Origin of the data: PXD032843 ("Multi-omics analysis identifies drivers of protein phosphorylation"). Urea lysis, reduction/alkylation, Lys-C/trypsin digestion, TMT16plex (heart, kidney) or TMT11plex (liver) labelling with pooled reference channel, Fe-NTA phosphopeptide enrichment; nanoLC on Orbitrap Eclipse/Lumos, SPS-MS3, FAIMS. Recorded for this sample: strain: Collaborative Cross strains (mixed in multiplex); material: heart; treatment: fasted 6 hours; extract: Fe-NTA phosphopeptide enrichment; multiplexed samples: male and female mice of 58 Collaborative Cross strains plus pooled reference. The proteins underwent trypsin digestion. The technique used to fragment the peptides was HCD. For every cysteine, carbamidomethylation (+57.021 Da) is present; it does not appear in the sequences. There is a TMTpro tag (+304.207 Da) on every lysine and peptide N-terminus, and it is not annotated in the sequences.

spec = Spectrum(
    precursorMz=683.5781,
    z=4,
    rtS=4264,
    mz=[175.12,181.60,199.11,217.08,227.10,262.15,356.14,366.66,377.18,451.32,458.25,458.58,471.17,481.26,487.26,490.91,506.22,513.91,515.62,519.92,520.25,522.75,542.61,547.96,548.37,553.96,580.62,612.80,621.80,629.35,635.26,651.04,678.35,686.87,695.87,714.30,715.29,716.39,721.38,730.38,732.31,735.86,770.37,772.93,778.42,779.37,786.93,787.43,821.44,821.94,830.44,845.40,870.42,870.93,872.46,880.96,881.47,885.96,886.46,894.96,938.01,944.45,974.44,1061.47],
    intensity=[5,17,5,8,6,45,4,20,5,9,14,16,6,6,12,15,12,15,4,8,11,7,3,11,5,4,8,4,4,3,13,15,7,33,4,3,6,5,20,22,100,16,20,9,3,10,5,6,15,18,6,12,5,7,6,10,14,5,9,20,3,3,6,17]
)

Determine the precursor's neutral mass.
A neutral mass of 2730.283 Da follows from (m/z − 1.00728) × 4.

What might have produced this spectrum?
RMS[+79.9663]REPTLDSISELPEEDSR
Confidence in the match: 95%

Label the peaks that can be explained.
175.12 y1
262.15 y2
377.18 y3
506.22 y4
635.26 y5
732.31 y6
366.66 y6^2
845.40 y7
974.44 y8
1061.47 y9
522.75 b5^2
621.80 b7^2
735.86 b9^2
490.91 b9^3
779.37 b10^2
519.92 b10^3
714.30 y6-H2O
715.29 y6-NH3
612.80 b7-H2O^2
629.35 b8-H3PO4^2
686.87 b9-H3PO4^2
730.38 b10-H3PO4^2
770.37 b10-H2O^2
786.93 b11-H3PO4^2
830.44 b12-H3PO4^2
870.42 b12-H2O^2
894.96 b13-H3PO4^2
199.11 internal-PT
217.08 internal-SE
227.10 internal-EP
356.14 internal-PEE
471.17 internal-PEED
520.25 b10^3 M+1
787.43 b11-H3PO4^2 M+1
870.93 b12-H2O^2 M+1

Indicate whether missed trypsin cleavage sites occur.
2; cleavage was missed after R1 and R4.

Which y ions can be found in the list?
y1, y2, y3, y4, y5, y6, y7, y8 and y9.

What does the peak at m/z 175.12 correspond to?
That's y1 at m/z 175.12, in other words the last residue (R), charge 1+.

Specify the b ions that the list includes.
b5, b7, b9 and b10.